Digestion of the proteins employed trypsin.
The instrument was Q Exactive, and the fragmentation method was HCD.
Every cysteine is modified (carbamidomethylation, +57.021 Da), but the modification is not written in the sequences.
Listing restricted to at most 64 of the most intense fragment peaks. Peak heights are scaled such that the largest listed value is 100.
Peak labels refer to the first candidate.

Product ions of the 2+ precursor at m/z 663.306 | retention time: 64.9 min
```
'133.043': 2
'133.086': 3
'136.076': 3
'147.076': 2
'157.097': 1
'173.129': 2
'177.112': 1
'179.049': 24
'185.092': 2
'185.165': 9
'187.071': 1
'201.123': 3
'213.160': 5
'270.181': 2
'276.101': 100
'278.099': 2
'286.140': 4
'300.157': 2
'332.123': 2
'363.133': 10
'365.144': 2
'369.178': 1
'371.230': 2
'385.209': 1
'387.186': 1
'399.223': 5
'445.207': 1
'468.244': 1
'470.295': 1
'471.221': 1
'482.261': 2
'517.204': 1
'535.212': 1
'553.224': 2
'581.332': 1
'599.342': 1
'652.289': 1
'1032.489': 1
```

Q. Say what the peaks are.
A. 179.049 -> y1 +C, 276.101 -> y2 +P, 363.133 -> y3 +S, 213.160 -> b2 +VI, 270.181 -> b3 +G, 399.223 -> b4 +E, 599.342 -> b6 +VT, 581.332 -> b6-H2O, 185.165 -> a2, 371.230 -> a4, 157.097 -> SP-CO internal, 173.129 -> VT-CO internal, 185.092 -> SP internal, 187.071 -> GE internal, 201.123 -> VT internal, 286.140 -> GEV internal, 300.157 -> IGE internal, 365.144 -> SGGY internal, 387.186 -> GEVT internal, 133.043 -> imm C(cam), 136.076 -> imm Y

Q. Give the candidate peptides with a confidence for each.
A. VIGEVTSGGYSPC
Match confidence: 99%
Also possible: none